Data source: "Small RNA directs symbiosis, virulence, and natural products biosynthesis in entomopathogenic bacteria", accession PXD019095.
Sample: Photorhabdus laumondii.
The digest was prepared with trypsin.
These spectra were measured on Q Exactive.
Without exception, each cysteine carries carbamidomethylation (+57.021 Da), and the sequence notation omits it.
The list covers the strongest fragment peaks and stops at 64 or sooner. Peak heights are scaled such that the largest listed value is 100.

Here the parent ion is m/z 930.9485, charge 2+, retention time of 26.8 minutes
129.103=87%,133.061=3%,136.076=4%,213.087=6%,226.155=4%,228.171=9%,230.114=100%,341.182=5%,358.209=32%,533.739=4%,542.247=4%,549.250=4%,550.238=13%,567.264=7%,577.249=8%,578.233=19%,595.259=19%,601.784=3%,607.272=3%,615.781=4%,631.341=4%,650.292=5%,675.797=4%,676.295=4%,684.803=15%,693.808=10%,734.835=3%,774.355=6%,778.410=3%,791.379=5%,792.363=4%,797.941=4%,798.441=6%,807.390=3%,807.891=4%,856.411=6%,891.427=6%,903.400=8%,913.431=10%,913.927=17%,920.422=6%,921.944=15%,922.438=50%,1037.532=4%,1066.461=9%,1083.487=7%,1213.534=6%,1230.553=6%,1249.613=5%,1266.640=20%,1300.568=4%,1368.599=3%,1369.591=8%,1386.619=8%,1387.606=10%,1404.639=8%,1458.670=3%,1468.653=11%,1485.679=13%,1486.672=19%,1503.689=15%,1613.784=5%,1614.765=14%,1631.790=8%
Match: QSQNHPVEYFSSVKPN (99%)
Modified residues: none
Molecular formula: C82H121N23O27
Calculated monoisotopic mass: 1859.8802 Da
Error: +1.2 ppm
Intensity explained: 70%
Backbone bonds with an ion: 8 of 15
Taxon: Photorhabdus laumondii
Peptide ends: one end was not made by the enzyme
Residues the ladder does not order: Q1-H5, P6-V7, S11-V13
Fragment ions: y1 (133.061) | imm Y (136.076) | y2-NH3 (213.087) | int(KP) (226.155) | int(VK) (228.171) | y2 (230.114) | y3-NH3 (341.182) | y3 (358.209) | b9-NH3++ (533.739) | b9++ (542.247) | a5 (567.264) | b5-H2O (577.249) | b5-NH3 (578.233) | b5 (595.259) | b10-NH3++ (607.272) | b10++ (615.781) | y6 (631.341) | b11-H2O++ (650.292) | b12-H2O++ (693.808) | b7-NH3 (774.355) | y7 (778.410) | b7 (791.379) | b14-H2O++ (807.390) | b14-H2O++ iso1 (807.891) | b15-NH3++ (856.411) | b8-NH3 (903.400) | b8 (920.422) | precursor-H2O++ (921.944) | precursor-NH3++ (922.438) | b9-NH3 (1066.461) | b9 (1083.487) | b10-NH3 (1213.534) | b10 (1230.553) | y11-NH3 (1249.613) | y11 (1266.640) | b11-NH3 (1300.568) | b12-H2O (1386.619) | b12-H2O iso1 (1387.606) | b13-H2O (1485.679) | b13-NH3 (1486.672) | b13 (1503.689) | b14-H2O (1613.784) | b14-NH3 (1614.765) | b14 (1631.790)